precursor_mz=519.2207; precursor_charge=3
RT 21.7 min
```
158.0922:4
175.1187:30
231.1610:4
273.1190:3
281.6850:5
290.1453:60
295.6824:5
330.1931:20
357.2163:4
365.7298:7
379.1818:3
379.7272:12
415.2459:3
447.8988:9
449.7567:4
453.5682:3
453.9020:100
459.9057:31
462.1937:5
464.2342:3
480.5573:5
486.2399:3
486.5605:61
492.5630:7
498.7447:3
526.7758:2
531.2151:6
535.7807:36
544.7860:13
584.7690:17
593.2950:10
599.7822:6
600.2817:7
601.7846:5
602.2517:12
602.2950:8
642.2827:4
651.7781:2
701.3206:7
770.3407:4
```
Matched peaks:
175.1187	y1
290.1453	y2
462.1937	y4
231.1610	b1 2+
295.6824	b2 2+
379.1818	b3 2+
464.2342	b5 2+
158.0922	y1-NH3
273.1190	y2-NH3
531.2151	y5-H3PO4
602.2517	y6-H3PO4
701.3206	y7-H3PO4
330.1931	b3-H3PO4 2+
379.7272	b4-H3PO4 2+
415.2459	b5-H3PO4 2+
498.7447	b6-H3PO4 2+
584.7690	b8-H3PO4 2+
642.2827	b9-H3PO4 2+
486.5605	precursor-H3PO4 3+
ID: [TMTpro]-RES[Phospho]VAS[Phospho]GDDR
Est. probability: 0.99
Mods: a TMTpro tag on the N-terminus, phosphorylation on S3 and phosphorylation on S6
Calculated mass: 1554.6401 Da
Precursor mass error: +0.1 ppm
Share of listed intensity explained: 49%
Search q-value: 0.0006
Species: Homo sapiens

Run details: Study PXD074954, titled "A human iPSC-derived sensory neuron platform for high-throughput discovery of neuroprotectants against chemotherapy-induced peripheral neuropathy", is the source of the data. The sample was sourced from Homo sapiens. The sample: run type: fraction series; extract: Fe-NTA phosphopeptide enrichment; fraction: 17. Digestion enzyme: trypsin. Acquired on Orbitrap Ascend with HCD.